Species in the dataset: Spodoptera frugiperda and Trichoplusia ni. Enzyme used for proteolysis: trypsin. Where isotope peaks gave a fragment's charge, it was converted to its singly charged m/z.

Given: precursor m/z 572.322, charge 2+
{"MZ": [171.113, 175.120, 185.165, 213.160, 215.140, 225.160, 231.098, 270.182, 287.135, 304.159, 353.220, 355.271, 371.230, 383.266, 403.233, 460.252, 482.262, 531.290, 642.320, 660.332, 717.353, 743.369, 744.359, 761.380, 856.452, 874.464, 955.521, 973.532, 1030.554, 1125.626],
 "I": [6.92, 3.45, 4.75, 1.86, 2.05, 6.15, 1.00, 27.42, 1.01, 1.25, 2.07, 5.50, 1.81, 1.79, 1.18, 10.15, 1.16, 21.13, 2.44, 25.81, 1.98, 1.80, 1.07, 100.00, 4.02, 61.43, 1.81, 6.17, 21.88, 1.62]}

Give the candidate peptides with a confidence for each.
LGVITEAGVER
P(correct): 99%

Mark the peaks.
y1+ (175.120), y2+ (304.159), y3+ (403.233), y4+ (460.252), y5+ (531.290), y6+ (660.332), y7+ (761.380), y8+ (874.464), y9+ (973.532), y10+ (1030.554), b2+ (171.113), b3+ (270.182), b4+ (383.266), y2-NH3+ (287.135), y6-H2O+ (642.320), y7-H2O+ (743.369), y7-NH3+ (744.359), y8-H2O+ (856.452), y9-H2O+ (955.521), a4+ (355.271), int VI-CO (185.165), int VI (213.160), int IT (215.140), int TE (231.098), int GVIT (371.230)

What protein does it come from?
proteasome endopeptidase complex (LOC118263013, A0A2H1VFD5, Spodoptera frugiperda), residues 201 to 211; the same sequence is also encoded elsewhere (other genes: 1).

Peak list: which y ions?
y1, y2, y3, y4, y5, y6, y7, y8, y9 and y10.